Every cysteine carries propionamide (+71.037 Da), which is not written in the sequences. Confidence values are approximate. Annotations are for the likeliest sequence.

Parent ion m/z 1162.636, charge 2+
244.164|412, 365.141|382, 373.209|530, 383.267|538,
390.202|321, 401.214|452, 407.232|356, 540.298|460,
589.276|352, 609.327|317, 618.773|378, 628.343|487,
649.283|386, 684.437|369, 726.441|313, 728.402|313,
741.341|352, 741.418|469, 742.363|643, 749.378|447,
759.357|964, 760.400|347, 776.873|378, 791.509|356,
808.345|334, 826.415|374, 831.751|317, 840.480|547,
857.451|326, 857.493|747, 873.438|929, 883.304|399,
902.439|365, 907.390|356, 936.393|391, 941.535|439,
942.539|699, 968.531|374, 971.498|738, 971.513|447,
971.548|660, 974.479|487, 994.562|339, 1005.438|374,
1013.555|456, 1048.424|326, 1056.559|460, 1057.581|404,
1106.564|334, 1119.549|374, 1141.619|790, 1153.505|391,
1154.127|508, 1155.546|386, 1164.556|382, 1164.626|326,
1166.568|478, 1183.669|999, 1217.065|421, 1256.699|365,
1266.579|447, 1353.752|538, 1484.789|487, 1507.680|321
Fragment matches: 244.16 is y2, 373.21 is y3, 759.36 is y7, 971.50 is y9, 1183.67 is y11, 1484.79 is y14, 1056.56 is y20²⁺, 383.27 is b4, 840.48 is b8, 941.54 is b9, 1141.62 is b11, 1353.75 is b13, 741.34 is y7-H2O, 609.33 is b6-NH3, 994.56 is b10-H2O, 1154.13 is precursor-NH3²⁺
Possible identities:
- VLGLQDTITAELVVIEDAAEPK (confidence 0.90)
Elemental formula: C103H174N24O36
Calculated mass: 2323.2523 Da
Bond coverage: 9 of 21
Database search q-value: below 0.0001
Taxon: Homo sapiens
Precursor neutral mass: 2323.257 Da
Order not shown by the fragments: V1-L2, G3-L4, Q5-I8, A10-E11, L12-V13, V14-I15, E16-A19, P21-K22

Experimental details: The sample was sourced from Homo sapiens. Pathological Tau was isolated from post-mortem brains of people with different tauopathies (Alzheimer disease, familial AD, chronic traumatic encephalopathy, corticobasal degeneration, Pick's disease, progressive supranuclear palsy, dementia with Lewy bodies) and healthy controls to map disease-specific post-translational modifications. This subset holds data-dependent acquisition runs of sarkosyl-insoluble Tau fractions from Alzheimer disease and chronic traumatic encephalopathy cases. Sample details: material: cerebral cortex; clinical group: chronic traumatic encephalopathy; extract: sarkosyl-insoluble fraction. The digestion used trypsin. Acquired on timsTOF Pro.